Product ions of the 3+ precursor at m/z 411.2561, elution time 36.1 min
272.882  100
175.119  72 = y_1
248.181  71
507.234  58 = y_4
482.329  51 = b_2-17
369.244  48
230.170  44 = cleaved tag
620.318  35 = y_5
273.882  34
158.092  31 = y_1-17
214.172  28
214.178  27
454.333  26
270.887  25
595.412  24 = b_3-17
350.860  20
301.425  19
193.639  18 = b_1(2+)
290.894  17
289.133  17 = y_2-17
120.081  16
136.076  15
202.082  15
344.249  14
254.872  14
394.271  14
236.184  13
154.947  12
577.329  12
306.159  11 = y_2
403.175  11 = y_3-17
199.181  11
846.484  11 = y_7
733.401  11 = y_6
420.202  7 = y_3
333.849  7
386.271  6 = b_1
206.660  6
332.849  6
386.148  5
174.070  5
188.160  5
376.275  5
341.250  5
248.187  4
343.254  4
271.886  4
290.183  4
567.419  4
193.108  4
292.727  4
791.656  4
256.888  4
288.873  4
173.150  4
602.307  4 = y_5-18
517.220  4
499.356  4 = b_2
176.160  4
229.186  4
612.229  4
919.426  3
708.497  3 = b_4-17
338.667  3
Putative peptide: (+229.16)-RIILSNMR
Posterior probability: 99%
PTMs: a TMT 6/10/11-plex tag on the N-terminus
Chemical formula: C50[13C]4H99N16[15N]O13S
Matched intensity: 39%
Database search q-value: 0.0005
Source protein: IQ motif and SEC7 domain-containing protein 2 (Iqsec2, Q5DU25)
Organism: Mus musculus
Order not fixed by the main ion series: none

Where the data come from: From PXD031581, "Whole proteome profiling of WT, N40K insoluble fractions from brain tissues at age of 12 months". In terms of species, the sample is from Mus musculus. Recorded for this sample: run type: fraction series; material: hippocampus; time: 12 months of age; extract: RIPA-insoluble fraction (8 M urea, 2% SDS); tmt mix: wild type and N40K transgenic; fraction: 29. Digestion of the proteins employed trypsin. Tandem mass spectra were obtained on Q Exactive HF by means of HCD fragmentation.